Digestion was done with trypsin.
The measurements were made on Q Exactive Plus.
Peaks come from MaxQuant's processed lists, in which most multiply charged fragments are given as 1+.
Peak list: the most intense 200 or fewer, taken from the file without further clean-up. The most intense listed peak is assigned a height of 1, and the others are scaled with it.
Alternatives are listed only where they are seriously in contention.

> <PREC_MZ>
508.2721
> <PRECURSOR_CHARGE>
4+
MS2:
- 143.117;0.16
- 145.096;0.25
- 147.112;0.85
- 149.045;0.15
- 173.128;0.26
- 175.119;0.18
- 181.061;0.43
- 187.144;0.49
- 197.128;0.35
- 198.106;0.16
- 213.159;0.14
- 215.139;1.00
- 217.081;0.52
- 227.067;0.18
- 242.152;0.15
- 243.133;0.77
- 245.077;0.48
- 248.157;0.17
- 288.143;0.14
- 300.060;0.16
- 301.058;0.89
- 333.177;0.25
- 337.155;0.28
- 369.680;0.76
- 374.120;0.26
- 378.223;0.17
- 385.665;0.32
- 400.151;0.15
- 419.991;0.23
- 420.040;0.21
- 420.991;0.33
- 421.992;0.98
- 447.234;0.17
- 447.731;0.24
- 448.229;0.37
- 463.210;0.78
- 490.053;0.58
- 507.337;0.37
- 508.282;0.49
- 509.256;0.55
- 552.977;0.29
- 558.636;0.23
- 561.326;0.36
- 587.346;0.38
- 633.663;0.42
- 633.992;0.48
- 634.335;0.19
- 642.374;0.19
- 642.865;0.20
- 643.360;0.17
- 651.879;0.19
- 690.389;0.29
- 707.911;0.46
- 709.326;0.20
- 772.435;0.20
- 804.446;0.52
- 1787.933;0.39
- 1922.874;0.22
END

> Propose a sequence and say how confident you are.
IEDEEIQKQIDKLEATK
Probability: 99%

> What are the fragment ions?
[(147.112, "y1"), (215.139, "a2"), (243.133, "b2"), (248.157, "y2"), (374.120, "internal EDE"), (561.326, "y5"), (587.346, "y10 2+"), (642.374, "y11-H2O 2+"), (642.865, "y11-NH3 2+"), (707.911, "y12 2+"), (772.435, "y13 2+"), (804.446, "y7"), (1787.933, "y15")]

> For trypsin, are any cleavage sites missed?
2, C-terminal to K8 and K12.

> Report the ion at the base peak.
The peak at m/z 215.139 comes from a2, that is, the first 2 residues (IE), charge 1+, minus CO.